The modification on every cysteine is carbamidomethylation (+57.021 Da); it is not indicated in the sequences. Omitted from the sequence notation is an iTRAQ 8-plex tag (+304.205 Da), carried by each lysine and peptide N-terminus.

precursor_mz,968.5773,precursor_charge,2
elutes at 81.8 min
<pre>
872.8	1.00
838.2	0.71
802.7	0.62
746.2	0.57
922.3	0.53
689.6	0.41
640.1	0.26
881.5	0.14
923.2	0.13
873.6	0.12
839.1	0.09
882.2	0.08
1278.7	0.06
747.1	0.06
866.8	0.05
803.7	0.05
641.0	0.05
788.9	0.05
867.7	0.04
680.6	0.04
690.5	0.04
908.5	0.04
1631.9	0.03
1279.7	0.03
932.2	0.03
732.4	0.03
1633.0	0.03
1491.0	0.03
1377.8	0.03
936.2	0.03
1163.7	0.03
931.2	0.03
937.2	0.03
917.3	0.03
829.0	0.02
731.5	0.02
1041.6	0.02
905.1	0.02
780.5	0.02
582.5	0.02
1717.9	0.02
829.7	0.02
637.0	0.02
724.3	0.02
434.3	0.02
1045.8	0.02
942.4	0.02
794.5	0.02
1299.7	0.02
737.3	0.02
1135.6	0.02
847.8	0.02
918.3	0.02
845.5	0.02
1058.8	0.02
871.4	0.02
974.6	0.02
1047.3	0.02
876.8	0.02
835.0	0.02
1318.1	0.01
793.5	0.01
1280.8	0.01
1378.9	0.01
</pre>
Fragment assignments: y9 (872.8), b2 (866.8), b5 (1163.7), b6 2+ (640.1), b7 (1377.8), b7 2+ (689.6), b8 (1491.0), b8 2+ (746.2), b9 2+ (802.7), b10 2+ (838.2), b12-H2O 2+ (922.3), y9 iso1 (873.6), b7 iso1 (1378.9)
Sequence: EKTPVDVILASVG
Reliability: 0.99
Lower-ranked matches: none in contention
Elemental formula: C73[13C]14H150N20[15N]2O26; Theoretical neutral mass: 1935.1502 Da; Intensity explained: 73%; Bond coverage: 8 of 12; Order not fixed by the main ion series: E1-K2, T3-P4, S11-G13

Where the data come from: Species of origin: Rattus rattus. Sample details: material: INS-1E insulinoma cells; strain: INS-1E. The enzyme used for digestion was trypsin. These are CID spectra acquired on LTQ Orbitrap Velos. Fragment m/z values are accurate only to about 0.5.